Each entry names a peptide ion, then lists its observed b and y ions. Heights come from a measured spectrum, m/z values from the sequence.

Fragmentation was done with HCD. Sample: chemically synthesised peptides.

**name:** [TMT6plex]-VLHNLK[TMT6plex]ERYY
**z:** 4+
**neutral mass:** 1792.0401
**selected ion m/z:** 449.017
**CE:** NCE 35
#Mass	Relative	Ion
182.081	30	y1
290.194	220	b3++
329.239	619	b1
345.145	30	y2
347.216	210	b4++
388.594	30	b6+++
403.758	30	b5++
431.608	20	b7+++
442.323	999	b2
451.249	70	y8+++
494.277	180	y5++
501.246	60	y3
550.819	270	y6++
579.382	90	b3
607.840	699	y7++
630.288	50	y4
676.370	70	y8++
732.912	20	y9++

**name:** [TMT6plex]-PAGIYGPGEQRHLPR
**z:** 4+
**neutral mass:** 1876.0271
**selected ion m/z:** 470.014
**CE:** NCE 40
#Mass	Relative	Ion
175.119	190	y1
272.172	160	y2
339.712	10	y5++
363.869	50	y9+++
385.256	60	y3
398.260	230	b2
403.741	130	y6++
455.282	999	b3
468.262	20	y7++
496.773	190	y8++
522.315	130	y4
545.299	260	y9++
568.366	440	b4
573.810	350	y10++
655.342	170	y11++
731.429	20	b5
788.450	20	b6

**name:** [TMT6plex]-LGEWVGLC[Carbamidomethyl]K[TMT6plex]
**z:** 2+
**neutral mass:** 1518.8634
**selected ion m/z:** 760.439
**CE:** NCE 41
#Mass	Relative	Ion
343.254	330	b1
376.276	290	y1
400.276	250	b2
529.318	999	b3
536.306	430	y2
649.390	140	y3
706.412	619	y4
715.398	549	b4
805.480	230	y5
814.466	240	b5
871.488	290	b6
984.572	80	b7
991.560	130	y6
1120.602	20	y7
1144.602	20	b8
1177.624	100	y8